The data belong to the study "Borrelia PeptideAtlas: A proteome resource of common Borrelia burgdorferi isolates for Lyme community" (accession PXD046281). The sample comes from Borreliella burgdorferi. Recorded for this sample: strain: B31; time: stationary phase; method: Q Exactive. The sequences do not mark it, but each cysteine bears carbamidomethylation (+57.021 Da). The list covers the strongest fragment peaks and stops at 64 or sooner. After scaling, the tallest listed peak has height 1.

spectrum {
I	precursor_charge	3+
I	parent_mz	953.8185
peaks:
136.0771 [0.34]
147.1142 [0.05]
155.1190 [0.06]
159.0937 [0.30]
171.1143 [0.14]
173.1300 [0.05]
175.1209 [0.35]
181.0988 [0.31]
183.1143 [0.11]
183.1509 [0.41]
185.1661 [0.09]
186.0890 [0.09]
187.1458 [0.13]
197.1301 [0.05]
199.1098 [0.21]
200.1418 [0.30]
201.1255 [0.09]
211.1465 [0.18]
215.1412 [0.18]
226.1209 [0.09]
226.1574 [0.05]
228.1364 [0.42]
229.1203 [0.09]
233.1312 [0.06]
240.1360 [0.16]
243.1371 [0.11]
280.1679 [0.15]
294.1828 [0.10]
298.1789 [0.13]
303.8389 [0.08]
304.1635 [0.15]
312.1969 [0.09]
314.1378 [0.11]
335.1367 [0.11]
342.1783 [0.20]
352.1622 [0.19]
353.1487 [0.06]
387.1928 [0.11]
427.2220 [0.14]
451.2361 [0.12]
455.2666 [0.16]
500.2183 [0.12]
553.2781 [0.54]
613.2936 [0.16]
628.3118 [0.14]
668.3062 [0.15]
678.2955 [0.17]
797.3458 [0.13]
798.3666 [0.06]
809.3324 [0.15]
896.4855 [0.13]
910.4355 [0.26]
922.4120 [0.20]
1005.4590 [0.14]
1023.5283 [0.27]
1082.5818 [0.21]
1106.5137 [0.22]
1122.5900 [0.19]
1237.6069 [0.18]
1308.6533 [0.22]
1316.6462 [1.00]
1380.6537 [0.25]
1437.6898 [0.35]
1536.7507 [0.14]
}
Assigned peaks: 159.0937 -> imm W, 175.1209 -> y1, 186.0890 -> int. AGG, 200.1418 -> a2, 228.1364 -> b2, 294.1828 -> int. PLT-H2O, 304.1635 -> y2, 312.1969 -> int. PLT, 314.1378 -> int. PTD, 342.1783 -> b3, 455.2666 -> b4, 500.2183 -> int. PTDW, 613.2936 -> int. PTDWI, 678.2955 -> y5, 809.3324 -> y6, 896.4855 -> b8, 922.4120 -> y7, 1005.4590 -> y8-CH4SO, 1082.5818 -> b9, 1106.5137 -> y9-CH4SO, 1316.6462 -> y23(2+), 1380.6537 -> y11, 1536.7507 -> y13
Ranked matches:
1. NLNLKPTDWIAGGVPLTM(ox)LMNMEER, probability 98%
Modifications: oxidation on M18; Chemical formula: C124H203N33O38S3; Explained intensity: 44%